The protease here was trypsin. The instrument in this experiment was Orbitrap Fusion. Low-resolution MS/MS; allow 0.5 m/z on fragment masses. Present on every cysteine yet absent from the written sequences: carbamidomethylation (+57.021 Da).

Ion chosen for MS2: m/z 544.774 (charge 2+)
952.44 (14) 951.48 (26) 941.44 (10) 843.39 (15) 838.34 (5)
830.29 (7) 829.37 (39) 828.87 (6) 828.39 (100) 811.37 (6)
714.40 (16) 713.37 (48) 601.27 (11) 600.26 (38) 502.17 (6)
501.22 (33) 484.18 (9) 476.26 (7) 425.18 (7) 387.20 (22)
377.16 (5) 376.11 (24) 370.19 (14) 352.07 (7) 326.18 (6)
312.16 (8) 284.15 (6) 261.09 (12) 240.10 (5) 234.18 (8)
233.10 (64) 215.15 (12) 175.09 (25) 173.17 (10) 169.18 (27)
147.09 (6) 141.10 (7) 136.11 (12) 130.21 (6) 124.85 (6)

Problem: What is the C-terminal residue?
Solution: The residue is arginine (R).

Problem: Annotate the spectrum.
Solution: 175.09 (y1 +R), 387.20 (y3 +PD), 501.22 (y4 +N), 600.26 (y5 +V), 713.37 (y6 +L), 828.39 (y7 +D), 941.44 (y8 +I), 261.09 (b2 +M(ox)I), 376.11 (b3 +D), 370.19 (y3-NH3), 484.18 (y4-NH3), 811.37 (y7-NH3), 233.10 (a2), 377.16 (b3 13C), 502.17 (y4 13C), 601.27 (y5 13C), 714.40 (y6 13C)

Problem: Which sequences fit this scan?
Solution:
- M(ox)IDLVNPDR (99%)

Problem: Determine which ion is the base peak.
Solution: The signal at m/z 828.39 is annotated y7: the last 7 residues (DLVNPDR), charge 1+.

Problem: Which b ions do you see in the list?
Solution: b2 and b3.

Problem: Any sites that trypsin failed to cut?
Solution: There are none.